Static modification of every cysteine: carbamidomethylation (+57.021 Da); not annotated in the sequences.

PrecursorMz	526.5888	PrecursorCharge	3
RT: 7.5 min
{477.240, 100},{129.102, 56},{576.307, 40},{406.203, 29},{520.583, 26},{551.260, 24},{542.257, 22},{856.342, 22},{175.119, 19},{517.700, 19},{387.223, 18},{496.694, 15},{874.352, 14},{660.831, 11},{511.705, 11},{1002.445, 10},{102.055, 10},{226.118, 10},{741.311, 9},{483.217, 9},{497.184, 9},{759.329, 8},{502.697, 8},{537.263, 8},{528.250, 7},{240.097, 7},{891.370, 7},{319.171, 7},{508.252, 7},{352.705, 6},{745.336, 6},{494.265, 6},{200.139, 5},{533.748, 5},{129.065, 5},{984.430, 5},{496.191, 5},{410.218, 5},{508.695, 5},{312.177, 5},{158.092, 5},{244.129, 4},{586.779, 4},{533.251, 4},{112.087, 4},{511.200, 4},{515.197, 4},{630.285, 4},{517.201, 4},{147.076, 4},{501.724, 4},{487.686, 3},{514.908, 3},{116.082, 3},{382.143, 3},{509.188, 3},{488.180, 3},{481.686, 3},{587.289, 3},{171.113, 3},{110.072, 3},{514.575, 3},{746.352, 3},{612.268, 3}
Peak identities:
y5 477.240
y6 576.307
y4 406.203
p-18^3+ 520.583
b9^2+ 551.260
b9-18^2+ 542.257
b7-18 856.342
y1 175.119
b7 874.352
y12^2+ 660.831
b8 1002.445
a1 102.055
b6-18 741.311
b6 759.329
b2-18 240.097
y3 319.171
y7^2+ 352.705
b8-18 984.430
y8^2+ 410.218
y1-17 158.092
internal DK 244.129
b10^2+ 586.779
Imm-R-17 112.087
b5 630.285
b8^2+ 501.724
internal VA 171.113
b5-18 612.268
Suggested sequence: EQSREEDKVASGSR, 99%
PTMs: none | Formula: C61H104N22O27 | Calculated mass: 1576.7441 Da | Mass error: +0.3 ppm | Bonds covered: 9 of 13 | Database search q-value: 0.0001 | Species: Marchantia polymorpha | Measured neutral mass: 1576.745 Da

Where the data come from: The biological source of the sample is Marchantia polymorpha. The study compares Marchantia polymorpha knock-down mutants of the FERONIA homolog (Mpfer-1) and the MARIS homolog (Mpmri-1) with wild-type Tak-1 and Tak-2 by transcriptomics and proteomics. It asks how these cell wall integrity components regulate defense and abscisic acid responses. Proteins were cut into peptides with trypsin. Fragmentation: HCD; instrument: Q Exactive Plus.